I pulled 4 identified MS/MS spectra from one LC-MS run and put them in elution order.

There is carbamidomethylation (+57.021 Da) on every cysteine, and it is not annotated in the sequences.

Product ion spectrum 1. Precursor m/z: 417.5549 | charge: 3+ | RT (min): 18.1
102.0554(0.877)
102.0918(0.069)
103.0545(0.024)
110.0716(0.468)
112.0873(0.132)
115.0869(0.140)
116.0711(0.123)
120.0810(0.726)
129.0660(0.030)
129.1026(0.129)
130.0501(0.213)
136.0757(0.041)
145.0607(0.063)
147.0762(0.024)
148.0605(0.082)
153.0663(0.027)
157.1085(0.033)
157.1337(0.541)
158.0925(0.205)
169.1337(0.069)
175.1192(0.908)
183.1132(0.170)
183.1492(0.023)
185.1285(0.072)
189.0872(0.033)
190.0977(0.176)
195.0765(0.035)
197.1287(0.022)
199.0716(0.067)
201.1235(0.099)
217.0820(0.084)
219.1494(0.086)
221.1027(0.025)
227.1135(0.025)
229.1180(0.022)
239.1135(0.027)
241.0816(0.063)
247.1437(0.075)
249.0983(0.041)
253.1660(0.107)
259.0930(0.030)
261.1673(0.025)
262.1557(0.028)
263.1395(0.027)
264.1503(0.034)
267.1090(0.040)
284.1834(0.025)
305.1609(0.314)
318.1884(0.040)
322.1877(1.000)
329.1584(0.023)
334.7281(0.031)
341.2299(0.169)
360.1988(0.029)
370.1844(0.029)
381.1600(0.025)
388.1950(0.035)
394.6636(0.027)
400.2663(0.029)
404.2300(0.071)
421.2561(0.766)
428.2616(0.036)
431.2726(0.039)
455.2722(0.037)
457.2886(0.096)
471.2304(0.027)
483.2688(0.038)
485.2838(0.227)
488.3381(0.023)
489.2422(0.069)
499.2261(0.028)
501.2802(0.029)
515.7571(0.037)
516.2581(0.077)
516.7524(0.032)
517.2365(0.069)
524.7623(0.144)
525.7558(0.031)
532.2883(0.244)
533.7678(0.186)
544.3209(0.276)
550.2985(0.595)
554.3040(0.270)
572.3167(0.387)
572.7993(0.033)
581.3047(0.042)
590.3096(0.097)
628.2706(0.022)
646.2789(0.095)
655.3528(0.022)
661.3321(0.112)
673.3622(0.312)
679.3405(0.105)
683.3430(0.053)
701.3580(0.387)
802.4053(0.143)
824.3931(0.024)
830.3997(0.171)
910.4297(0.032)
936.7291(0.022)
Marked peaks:
y1 +R	175.1192
y2 +F	322.1877
y3 +V	421.2561
y4 +E	550.2985
y5 +E	679.3405
y8 +SGS	910.4297
y9²⁺ +R	533.7678
y10²⁺ +I	590.3096
b2 +AI	185.1285
b3 +R	341.2299
b4 +S	428.2616
b5 +G	485.2838
b6 +S	572.3167
b7 +E	701.3580
b8 +E	830.3997
y1-H2O	157.1085
y1-NH3	158.0925
y2-NH3	305.1609
y3-NH3	404.2300
y4-H2O	532.2883
y5-H2O	661.3321
y9-H2O²⁺	524.7623
y10-H2O²⁺	581.3047
b6-H2O	554.3040
b7-H2O	683.3430
a2	157.1337
a4	400.2663
a5	457.2886
a6	544.3209
a7	673.3622
a8	802.4053
SG internal	145.0607
SE-CO internal	189.0872
SE-H2O internal	199.0716
EV-CO internal	201.1235
SE internal	217.0820
VF-CO internal	219.1494
EV internal	229.1180
EE-H2O internal	241.0816
VF internal	247.1437
EE internal	259.0930
RSGS internal	388.1950
imm(E)	102.0554
imm(R-NH3)	112.0873
imm(F)	120.0810
Sequence: AIRSGSEEVFR
Conf.: 0.99
PTMs: none | Stretches of unproven order: none

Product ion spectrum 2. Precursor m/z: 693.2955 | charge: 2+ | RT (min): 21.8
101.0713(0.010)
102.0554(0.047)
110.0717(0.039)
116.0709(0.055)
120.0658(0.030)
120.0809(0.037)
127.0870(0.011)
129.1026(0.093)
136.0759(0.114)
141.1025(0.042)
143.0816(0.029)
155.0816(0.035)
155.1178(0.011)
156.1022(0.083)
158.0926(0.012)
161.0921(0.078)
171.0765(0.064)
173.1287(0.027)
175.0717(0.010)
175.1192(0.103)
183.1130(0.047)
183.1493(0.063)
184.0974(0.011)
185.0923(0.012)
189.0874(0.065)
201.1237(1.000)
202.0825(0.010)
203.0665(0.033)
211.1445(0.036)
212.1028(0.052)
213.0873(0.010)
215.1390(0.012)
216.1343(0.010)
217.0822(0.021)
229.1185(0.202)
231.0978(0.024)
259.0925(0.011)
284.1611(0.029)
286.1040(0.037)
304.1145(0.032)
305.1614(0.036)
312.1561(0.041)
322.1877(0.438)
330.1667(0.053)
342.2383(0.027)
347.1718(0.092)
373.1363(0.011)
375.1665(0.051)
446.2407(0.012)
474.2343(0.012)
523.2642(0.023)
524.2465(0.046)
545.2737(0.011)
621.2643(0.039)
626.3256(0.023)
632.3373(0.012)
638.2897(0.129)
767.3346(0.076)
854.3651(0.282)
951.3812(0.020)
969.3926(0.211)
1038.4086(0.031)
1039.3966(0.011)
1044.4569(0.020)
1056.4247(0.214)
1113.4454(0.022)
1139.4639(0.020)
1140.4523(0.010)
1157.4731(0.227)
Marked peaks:
y1 +R	175.1192
y2 +F	322.1877
y4 +SN[Deamidated]	524.2465
y5 +N	638.2897
y6 +E	767.3346
y7 +S	854.3651
y8 +D	969.3926
y9 +S	1056.4247
y10 +T	1157.4731
b2 +DI	229.1185
b3 +T	330.1667
y1-NH3	158.0926
y2-NH3	305.1614
y5-NH3	621.2643
y6-H2O²⁺	375.1665
y8-H2O	951.3812
y9-H2O	1038.4086
y9-NH3	1039.3966
y10-H2O	1139.4639
y10-NH3	1140.4523
b3-H2O	312.1561
a2	201.1237
TS-CO internal	161.0921
TS-H2O internal	171.0765
SD-CO internal	175.0717
TS internal	189.0874
NS internal	202.0825
SD internal	203.0665
IT internal	215.1390
SE internal	217.0822
TSD-H2O internal	286.1040
TSD internal	304.1145
imm(E)	102.0554
imm(F)	120.0809
Sequence: DITSDSENSN[Deamidated]FR
Conf.: 0.99
PTMs: deamidation on N10 | Stretches of unproven order: D1-I2, S9-N10

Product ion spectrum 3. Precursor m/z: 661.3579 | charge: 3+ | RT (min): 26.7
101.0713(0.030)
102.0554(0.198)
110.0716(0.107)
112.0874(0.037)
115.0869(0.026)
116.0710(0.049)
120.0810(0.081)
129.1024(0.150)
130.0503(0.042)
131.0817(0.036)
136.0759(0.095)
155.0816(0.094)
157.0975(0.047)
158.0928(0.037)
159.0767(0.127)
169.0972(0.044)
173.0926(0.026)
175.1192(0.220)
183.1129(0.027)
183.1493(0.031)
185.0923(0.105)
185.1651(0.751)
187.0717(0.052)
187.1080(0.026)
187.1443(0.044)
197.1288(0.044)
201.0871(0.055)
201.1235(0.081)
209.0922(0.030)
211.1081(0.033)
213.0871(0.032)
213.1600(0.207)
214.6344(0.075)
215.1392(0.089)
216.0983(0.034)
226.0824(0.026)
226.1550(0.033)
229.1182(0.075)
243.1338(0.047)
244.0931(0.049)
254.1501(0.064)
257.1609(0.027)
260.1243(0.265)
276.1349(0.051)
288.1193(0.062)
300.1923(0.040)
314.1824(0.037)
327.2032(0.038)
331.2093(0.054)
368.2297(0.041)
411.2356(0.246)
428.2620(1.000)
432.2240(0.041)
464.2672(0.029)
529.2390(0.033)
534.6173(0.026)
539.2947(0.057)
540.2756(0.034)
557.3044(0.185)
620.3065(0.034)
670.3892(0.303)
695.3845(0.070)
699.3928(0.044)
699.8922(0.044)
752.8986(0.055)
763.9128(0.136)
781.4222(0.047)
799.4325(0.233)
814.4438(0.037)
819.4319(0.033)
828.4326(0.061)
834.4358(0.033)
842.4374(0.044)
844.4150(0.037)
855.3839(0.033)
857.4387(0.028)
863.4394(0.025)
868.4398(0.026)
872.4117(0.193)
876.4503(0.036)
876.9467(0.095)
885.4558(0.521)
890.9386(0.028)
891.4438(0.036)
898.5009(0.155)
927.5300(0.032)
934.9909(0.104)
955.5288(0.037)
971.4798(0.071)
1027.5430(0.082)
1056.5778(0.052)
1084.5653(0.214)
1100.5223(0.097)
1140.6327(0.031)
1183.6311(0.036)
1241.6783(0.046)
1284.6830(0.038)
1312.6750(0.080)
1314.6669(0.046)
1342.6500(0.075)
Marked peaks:
y1 +R	175.1192
y3 +GV	331.2093
y4 +P	428.2620
y4²⁺	214.6344
y5 +E	557.3044
y6 +I	670.3892
y7 +E	799.4325
y8 +V	898.5009
y9 +E	1027.5430
y10 +L	1140.6327
y11 +T	1241.6783
y12²⁺ +R	699.3928
y13²⁺ +E	763.9128
y14²⁺ +E	828.4326
y15²⁺ +N	885.4558
y16²⁺ +V	934.9909
b2 +LV	213.1600
b3 +N	327.2032
b7	842.4374
b8 +L	955.5288
b9 +E	1084.5653
b10 +V	1183.6311
b11 +E	1312.6750
y1-NH3	158.0928
y2-NH3	257.1609
y3-NH3	314.1824
y4-NH3	411.2356
y5-H2O	539.2947
y5-NH3	540.2756
y7-H2O	781.4222
y14-H2O²⁺	819.4319
y15-H2O²⁺	876.4503
y15-NH3²⁺	876.9467
a2	185.1651
a7	814.4438
a8	927.5300
a11	1284.6830
GV-CO internal	129.1024
PG internal	155.0816
GV internal	157.0975
TL-CO internal	187.1443
TL-H2O internal	197.1288
EV-CO internal	201.1235
EV-H2O internal	211.1081
TL internal	215.1392
NE-CO internal	216.0983
NE-H2O internal	226.0824
EV internal	229.1182
LE internal	243.1338
NE internal	244.0931
PGV internal	254.1501
NEER internal	529.2390
imm(E)	102.0554
imm(R-NH3)	112.0874
y12²⁺ isotope	699.8922
Sequence: LVNEERTLEVEIEPGVR
Conf.: 0.99
PTMs: none | Stretches of unproven order: G15-V16

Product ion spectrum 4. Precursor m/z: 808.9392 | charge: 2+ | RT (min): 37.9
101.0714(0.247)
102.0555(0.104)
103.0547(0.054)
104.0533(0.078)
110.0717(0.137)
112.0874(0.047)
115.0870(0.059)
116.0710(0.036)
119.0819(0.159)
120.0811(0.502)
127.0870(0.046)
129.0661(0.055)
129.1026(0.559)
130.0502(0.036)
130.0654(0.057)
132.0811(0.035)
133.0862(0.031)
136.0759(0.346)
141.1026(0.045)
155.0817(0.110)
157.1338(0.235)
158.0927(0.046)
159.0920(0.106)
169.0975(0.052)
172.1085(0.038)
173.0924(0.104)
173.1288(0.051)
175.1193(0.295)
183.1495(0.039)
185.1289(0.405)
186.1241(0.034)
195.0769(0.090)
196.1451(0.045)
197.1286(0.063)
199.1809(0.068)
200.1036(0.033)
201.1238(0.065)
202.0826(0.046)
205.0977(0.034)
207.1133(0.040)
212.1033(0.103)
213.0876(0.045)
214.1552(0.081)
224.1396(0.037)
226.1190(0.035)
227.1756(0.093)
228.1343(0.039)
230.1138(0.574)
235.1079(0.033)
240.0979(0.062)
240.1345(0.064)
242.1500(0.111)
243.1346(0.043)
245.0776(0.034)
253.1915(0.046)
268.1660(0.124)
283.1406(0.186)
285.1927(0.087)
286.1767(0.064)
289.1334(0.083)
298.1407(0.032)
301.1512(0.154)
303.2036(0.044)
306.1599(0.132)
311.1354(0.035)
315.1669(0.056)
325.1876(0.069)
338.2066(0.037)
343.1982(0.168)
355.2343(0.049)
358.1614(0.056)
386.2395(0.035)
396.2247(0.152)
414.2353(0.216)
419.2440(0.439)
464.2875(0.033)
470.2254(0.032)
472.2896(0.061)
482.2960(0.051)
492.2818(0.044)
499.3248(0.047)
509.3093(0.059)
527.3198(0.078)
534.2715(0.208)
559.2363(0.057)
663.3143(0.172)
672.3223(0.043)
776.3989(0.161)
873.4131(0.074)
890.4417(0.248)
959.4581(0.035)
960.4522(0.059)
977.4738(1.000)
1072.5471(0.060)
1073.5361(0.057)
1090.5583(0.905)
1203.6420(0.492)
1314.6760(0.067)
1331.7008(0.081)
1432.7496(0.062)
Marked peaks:
y1 +R	175.1193
y2 +M	306.1599
y3 +I	419.2440
y4 +D	534.2715
y5 +E	663.3143
y6 +L	776.3989
y7 +N	890.4417
y8 +S	977.4738
y9 +L	1090.5583
y10 +L	1203.6420
y11 +Q	1331.7008
y12 +T	1432.7496
b2 +IA	185.1289
b3 +T	286.1767
b4 +Q	414.2353
b5 +L	527.3198
y1-NH3	158.0927
y2-NH3	289.1334
y7-NH3	873.4131
y8-H2O	959.4581
y8-NH3	960.4522
y9-H2O	1072.5471
y9-NH3	1073.5361
y11-NH3	1314.6760
b3-H2O	268.1660
b4-H2O	396.2247
b5-H2O	509.3093
a2	157.1338
a4	386.2395
a5	499.3248
AT-H2O internal	155.0817
AT internal	173.0924
LS-CO internal	173.1288
LL-CO internal	199.1809
LS internal	201.1238
SN internal	202.0826
TQ-H2O internal	212.1033
QL-CO internal	214.1552
LL internal	227.1756
NL internal	228.1343
TQ internal	230.1138
QL internal	242.1500
LE internal	243.1346
ED internal	245.0776
ATQ-H2O internal	283.1406
ATQ internal	301.1512
LSN internal	315.1669
TQL-H2O internal	325.1876
TQL internal	343.1982
QLL internal	355.2343
LED internal	358.1614
imm(Q)	101.0714
imm(E)	102.0555
imm(M)	104.0533
imm(R-NH3)	112.0874
Sequence: IATQLLSNLEDIMR
Conf.: 0.99
PTMs: none | Stretches of unproven order: I1-A2

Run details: This sample is of Homo sapiens origin. Experimental condition: strain: EBV-transformed B-lymphoblastoid cell line; material: cells; medium: RPMI with 10% fetal calf serum; extract: HLA-DQ bound peptides, anti-DQ affinity purification and acid elution; method: nano-LC C18, Q Exactive data-dependent acquisition, positive mode. Fragmented using HCD.